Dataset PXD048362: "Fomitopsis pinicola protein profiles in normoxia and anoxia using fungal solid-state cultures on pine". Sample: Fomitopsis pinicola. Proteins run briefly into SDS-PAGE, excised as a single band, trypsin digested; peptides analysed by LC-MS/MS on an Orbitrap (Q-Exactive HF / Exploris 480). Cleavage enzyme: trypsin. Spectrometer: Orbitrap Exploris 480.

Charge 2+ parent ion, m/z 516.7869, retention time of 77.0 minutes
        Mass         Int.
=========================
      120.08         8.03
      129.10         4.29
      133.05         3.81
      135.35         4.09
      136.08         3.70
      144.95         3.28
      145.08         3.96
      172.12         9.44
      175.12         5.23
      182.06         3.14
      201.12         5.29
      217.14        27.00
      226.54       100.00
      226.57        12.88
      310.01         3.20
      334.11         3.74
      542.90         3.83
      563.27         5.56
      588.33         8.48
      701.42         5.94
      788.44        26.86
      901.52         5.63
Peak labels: 217.14 a2+; 788.44 y6+; 588.33 y4+; 701.42 y5+; 901.52 y7+; 175.12 y1+
Candidate: MLSLINWR (confidence 99%)
Calculated mass: 1031.5586 Da
Backbone bonds with an ion: 5 of 7
Observed mass: 1031.559 Da
Stretches of unproven order: I5-W7